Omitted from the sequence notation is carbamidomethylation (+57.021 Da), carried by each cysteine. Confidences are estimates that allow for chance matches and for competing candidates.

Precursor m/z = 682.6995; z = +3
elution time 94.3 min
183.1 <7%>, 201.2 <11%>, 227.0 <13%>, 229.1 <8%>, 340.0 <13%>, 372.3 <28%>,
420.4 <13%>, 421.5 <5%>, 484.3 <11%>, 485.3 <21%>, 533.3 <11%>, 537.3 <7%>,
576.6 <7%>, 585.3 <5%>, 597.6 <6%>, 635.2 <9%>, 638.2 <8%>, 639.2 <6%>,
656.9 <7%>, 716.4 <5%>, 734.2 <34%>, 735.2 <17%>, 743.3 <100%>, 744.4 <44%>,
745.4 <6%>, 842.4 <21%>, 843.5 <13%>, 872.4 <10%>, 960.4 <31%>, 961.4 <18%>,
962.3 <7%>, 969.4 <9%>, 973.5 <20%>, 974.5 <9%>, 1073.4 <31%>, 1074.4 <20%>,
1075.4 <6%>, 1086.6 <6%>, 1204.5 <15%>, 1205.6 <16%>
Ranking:
- KDYDLVPEIMVPLIGSEK (90%)
Mods: none; Chemical formula: C93H152N20O29S; Calculated mass: 2045.0755 Da; Mass error: +0.6 ppm; Bonds covered: 7 of 17; Protein's organism: Filifactor alocis; Precursor neutral mass: 2045.077 Da; Order taken from the database: K1-L5, P7-E8, P12-L13, I14-K18
Identified fragments:
b2-NH3 227.0
y7²⁺ 372.3
y5 533.3
b9²⁺ 537.3
b5 635.2
y12²⁺ 656.9
b6-H2O 716.4
b6 734.2
b6 iso1 735.2
y7 743.3
y7 iso1 744.4
y8 842.4
y8 iso1 843.5
b8 960.4
b8 iso1 961.4
y9 973.5
y9 iso1 974.5
b9 1073.4
b9 iso1 1074.4
y10 1086.6
b10 1204.5

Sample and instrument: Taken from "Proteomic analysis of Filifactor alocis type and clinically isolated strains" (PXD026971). The sample comes from Filifactor alocis. The digestion used trypsin. Fragment spectra were generated by HCD and measured on Orbitrap Fusion. Fragment m/z values are accurate only to about 0.5.